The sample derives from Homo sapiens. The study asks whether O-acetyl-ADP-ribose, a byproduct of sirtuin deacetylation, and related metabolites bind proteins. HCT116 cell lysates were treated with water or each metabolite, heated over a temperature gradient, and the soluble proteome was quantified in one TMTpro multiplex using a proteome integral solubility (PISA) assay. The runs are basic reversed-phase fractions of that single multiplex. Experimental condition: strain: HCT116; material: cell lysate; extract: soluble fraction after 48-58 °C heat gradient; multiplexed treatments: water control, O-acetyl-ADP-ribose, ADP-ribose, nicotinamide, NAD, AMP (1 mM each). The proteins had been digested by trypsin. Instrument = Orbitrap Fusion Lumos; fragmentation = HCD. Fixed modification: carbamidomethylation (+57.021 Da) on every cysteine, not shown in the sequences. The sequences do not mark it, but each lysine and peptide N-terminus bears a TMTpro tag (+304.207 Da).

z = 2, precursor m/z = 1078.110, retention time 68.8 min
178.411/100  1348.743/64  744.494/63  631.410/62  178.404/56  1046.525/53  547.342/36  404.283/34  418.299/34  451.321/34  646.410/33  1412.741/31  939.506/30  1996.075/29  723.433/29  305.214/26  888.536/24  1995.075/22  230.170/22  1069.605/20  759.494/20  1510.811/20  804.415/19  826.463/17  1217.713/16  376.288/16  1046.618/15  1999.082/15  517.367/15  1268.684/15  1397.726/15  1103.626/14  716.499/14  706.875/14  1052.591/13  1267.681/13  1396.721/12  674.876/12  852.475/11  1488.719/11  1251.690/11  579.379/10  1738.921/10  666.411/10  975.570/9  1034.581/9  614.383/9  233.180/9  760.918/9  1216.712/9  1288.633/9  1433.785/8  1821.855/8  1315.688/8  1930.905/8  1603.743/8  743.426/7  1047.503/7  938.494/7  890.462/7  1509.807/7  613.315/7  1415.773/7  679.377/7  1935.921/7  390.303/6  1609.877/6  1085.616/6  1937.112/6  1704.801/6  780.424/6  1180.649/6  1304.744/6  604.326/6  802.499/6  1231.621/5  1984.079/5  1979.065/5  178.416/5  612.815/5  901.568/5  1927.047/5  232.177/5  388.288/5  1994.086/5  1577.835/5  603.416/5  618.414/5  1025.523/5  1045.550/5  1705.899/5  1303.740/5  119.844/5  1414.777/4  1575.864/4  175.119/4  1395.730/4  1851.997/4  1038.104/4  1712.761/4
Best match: LEVLESQLSEGSQK
Confidence: confident
Modified residues: only the fixed ones
Source protein: Meiotic nuclear division protein 1 homolog (MND1, Q9BWT6)
Position in protein: 86-99
Observed mass: 2154.205 Da
Ions assigned: {"547.342": "b2", "418.299": "b1", "451.321": "y1", "646.410": "b3", "939.506": "y6", "723.433": "y4", "305.214": "intact tag", "888.536": "b5", "1069.605": "precursor-NH3^2", "759.494": "b4", "1268.684": "y9+i", "1397.726": "y10+i", "1103.626": "b7", "1052.591": "y7", "1267.681": "y9", "1396.721": "y10", "852.475": "y5", "579.379": "y2", "666.411": "y3", "975.570": "b6", "1034.581": "y7-H2O", "1216.712": "b8", "1509.807": "y11", "1415.773": "b10-H2O+i", "390.303": "a1", "1085.616": "b7-H2O", "1180.649": "y8", "1304.744": "b9+i", "618.414": "a3", "1303.740": "b9", "1414.777": "b10-H2O"}